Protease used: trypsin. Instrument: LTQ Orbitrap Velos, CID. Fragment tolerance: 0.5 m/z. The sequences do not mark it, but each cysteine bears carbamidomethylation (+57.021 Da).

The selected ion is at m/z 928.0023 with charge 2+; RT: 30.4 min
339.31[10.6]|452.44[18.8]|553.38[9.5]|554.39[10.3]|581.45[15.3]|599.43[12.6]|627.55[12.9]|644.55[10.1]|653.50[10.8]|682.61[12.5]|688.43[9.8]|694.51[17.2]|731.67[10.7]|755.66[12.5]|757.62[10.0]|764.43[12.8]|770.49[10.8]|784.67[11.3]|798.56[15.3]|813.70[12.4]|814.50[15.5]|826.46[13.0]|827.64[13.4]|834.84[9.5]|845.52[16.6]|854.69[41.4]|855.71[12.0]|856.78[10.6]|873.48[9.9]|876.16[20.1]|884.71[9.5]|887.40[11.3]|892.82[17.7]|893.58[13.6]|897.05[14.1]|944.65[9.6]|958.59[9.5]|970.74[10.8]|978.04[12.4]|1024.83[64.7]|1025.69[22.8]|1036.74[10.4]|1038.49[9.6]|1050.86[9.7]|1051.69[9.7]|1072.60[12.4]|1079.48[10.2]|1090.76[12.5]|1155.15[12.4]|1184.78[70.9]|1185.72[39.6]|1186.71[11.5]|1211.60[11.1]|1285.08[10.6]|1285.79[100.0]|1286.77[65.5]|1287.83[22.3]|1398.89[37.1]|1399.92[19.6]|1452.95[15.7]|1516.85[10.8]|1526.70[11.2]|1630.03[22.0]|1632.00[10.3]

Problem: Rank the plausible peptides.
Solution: VAASQLTCLGCLELIAK[Label:13C(6)15N(2)] - 99%

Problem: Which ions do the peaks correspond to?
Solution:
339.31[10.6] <y3>|452.44[18.8] <y4>|553.38[9.5] <b6-NH3>|554.39[10.3] <n/a>|581.45[15.3] <y5>|599.43[12.6] <n/a>|627.55[12.9] <n/a>|644.55[10.1] <n/a>|653.50[10.8] <b7-H2O>|682.61[12.5] <n/a>|688.43[9.8] <n/a>|694.51[17.2] <y6>|731.67[10.7] <n/a>|755.66[12.5] <n/a>|757.62[10.0] <n/a>|764.43[12.8] <n/a>|770.49[10.8] <n/a>|784.67[11.3] <n/a>|798.56[15.3] <n/a>|813.70[12.4] <n/a>|814.50[15.5] <b8-NH3>|826.46[13.0] <n/a>|827.64[13.4] <n/a>|834.84[9.5] <n/a>|845.52[16.6] <n/a>|854.69[41.4] <y7>|855.71[12.0] <y7 iso1>|856.78[10.6] <n/a>|873.48[9.9] <n/a>|876.16[20.1] <n/a>|884.71[9.5] <n/a>|887.40[11.3] <n/a>|892.82[17.7] <n/a>|893.58[13.6] <n/a>|897.05[14.1] <n/a>|944.65[9.6] <b9>|958.59[9.5] <n/a>|970.74[10.8] <n/a>|978.04[12.4] <n/a>|1024.83[64.7] <y9>|1025.69[22.8] <y9 iso1>|1036.74[10.4] <n/a>|1038.49[9.6] <n/a>|1050.86[9.7] <n/a>|1051.69[9.7] <n/a>|1072.60[12.4] <n/a>|1079.48[10.2] <n/a>|1090.76[12.5] <n/a>|1155.15[12.4] <n/a>|1184.78[70.9] <y10>|1185.72[39.6] <y10 iso1>|1186.71[11.5] <n/a>|1211.60[11.1] <n/a>|1285.08[10.6] <n/a>|1285.79[100.0] <y11>|1286.77[65.5] <y11 iso1>|1287.83[22.3] <n/a>|1398.89[37.1] <y12>|1399.92[19.6] <y12 iso1>|1452.95[15.7] <n/a>|1516.85[10.8] <b14>|1526.70[11.2] <n/a>|1630.03[22.0] <b15>|1632.00[10.3] <n/a>

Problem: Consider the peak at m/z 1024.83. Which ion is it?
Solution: It is y9 at m/z 1024.83: the last 9 residues (LGCLELIAK), charge 1+.

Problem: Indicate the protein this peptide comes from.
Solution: UDP-N-acetylglucosamine--peptide N-acetylglucosaminyltransferase 110 kDa subunit (Ogt, Q8CGY8), residues 955 to 971.